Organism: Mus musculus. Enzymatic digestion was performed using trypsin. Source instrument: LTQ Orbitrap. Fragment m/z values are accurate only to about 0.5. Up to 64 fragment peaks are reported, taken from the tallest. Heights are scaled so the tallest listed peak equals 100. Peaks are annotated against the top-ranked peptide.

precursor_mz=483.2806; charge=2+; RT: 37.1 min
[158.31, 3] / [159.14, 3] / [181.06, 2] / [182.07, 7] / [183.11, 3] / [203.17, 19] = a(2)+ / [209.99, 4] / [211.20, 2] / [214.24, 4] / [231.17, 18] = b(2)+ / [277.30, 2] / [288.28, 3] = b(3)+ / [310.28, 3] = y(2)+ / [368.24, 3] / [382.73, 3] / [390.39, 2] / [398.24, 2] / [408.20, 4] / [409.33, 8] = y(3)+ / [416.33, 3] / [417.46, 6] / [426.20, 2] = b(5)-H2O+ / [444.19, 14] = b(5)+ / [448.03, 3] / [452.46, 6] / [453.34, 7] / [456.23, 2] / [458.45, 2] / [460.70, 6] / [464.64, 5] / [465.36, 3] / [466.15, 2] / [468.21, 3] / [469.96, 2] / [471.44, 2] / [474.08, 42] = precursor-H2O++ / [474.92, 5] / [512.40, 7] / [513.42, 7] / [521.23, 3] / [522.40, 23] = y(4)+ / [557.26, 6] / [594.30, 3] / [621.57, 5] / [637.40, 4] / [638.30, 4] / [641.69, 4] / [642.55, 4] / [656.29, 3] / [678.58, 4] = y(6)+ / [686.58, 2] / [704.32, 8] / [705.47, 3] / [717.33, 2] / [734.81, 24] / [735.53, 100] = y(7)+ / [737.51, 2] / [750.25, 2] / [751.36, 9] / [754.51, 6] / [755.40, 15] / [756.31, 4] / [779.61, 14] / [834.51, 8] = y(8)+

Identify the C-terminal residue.
That is arginine (R).

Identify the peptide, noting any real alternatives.
MVGGVLVER[Label:13C(6)] (prob. 0.99)